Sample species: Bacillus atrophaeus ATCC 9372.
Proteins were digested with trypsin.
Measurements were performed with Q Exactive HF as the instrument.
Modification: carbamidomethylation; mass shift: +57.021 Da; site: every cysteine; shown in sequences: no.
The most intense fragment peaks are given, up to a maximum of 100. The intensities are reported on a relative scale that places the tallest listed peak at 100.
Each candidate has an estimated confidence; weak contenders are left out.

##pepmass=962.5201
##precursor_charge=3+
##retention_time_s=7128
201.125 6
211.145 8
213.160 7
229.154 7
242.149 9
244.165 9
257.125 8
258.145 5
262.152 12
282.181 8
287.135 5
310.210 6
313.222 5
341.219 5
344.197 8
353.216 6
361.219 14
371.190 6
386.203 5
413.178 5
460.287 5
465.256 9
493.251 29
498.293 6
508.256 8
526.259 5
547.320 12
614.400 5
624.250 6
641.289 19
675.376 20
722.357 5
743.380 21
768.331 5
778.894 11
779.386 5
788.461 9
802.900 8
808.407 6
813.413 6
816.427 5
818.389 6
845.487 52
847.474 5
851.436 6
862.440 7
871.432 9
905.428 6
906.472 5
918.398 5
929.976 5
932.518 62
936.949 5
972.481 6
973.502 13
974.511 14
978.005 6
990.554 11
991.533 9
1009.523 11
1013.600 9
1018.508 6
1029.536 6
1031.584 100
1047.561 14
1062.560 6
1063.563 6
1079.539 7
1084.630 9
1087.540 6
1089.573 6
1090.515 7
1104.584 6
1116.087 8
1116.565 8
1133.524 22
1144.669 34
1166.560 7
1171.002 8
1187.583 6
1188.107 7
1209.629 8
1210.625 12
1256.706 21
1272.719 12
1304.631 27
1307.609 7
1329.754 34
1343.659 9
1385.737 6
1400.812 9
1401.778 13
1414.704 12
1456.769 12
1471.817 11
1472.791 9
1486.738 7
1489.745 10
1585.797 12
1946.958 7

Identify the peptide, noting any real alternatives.
GGHAGIPNNSIDPIAAAGQIVSGLQSVVSR
How sure: good

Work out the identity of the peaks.
201.125 is internal SI | 211.145 is internal IP | 213.160 is internal IV | 242.149 is internal QI | 257.125 is internal AGQ | 258.145 is internal SGL | 262.152 is y_2 | 282.181 is internal PIA | 341.219 is internal QIV | 344.197 is y_3-17 | 353.216 is internal PIAA | 361.219 is y_3 | 386.203 is internal SGLQ | 413.178 is internal PNNS | 460.287 is y_4 | 465.256 is a_6 | 493.251 is b_6 | 526.259 is internal PNNSI | 547.320 is y_5 | 641.289 is internal PNNSID | 675.376 is y_6 | 743.380 is b_16^2 | 778.894 is b_17^2 | 788.461 is y_7 | 818.389 is b_9 | 845.487 is y_8 | 862.440 is b_19-18^2 | 871.432 is b_19^2 | 905.428 is b_10 | 932.518 is y_9 | 1018.508 is b_11 | 1031.584 is y_10 | 1133.524 is b_12 | 1144.669 is y_11 | 1272.719 is y_12 | 1329.754 is y_13 | 1343.659 is b_14 | 1414.704 is b_15 | 1471.817 is y_15

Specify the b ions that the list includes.
b6, b9, b10, b11, b12, b14, b15, b16, b17 and b19.

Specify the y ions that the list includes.
y2, y3, y4, y5, y6, y7, y8, y9, y10, y11, y12, y13 and y15.

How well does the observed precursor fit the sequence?
Theory gives m/z 962.5124; the error is then +7.9 ppm.

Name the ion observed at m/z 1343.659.
That peak, m/z 1343.659, is b_14: the first 14 residues (GGHAGIPNNSIDPI), charge 1+.